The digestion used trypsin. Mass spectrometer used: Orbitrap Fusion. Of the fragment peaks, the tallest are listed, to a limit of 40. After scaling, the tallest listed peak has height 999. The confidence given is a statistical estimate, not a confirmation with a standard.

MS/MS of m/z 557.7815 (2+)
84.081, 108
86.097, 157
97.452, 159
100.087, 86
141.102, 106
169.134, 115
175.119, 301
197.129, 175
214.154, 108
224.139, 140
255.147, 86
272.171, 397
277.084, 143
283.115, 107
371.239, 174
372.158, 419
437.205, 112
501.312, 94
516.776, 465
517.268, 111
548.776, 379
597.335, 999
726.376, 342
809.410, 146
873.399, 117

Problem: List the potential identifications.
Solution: QLM[Oxidation]EPEVPR, probability 99%

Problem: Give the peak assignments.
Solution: 175.12 is y1; 272.17 is y2; 371.24 is y3; 597.34 is y5; 726.38 is y6; 437.21 is y7^2+; 255.15 is y2-NH3; 809.41 is y7-CH4SO; 224.14 is b2-H2O; 372.16 is b3-NH3; 214.15 is a2; 548.78 is p-H2O^2+; 169.13 is internal VP-CO; 197.13 is internal VP; 277.08 is internal M[Oxidation]E; 86.10 is L/I immonium

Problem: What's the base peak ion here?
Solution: Peak m/z 597.335 -> y5: the last 5 residues (PEVPR), charge 1+.

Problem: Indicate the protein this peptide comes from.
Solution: Uncharacterized protein (CHLRE_03g146487v5, A8J2W2), residues 810 to 818.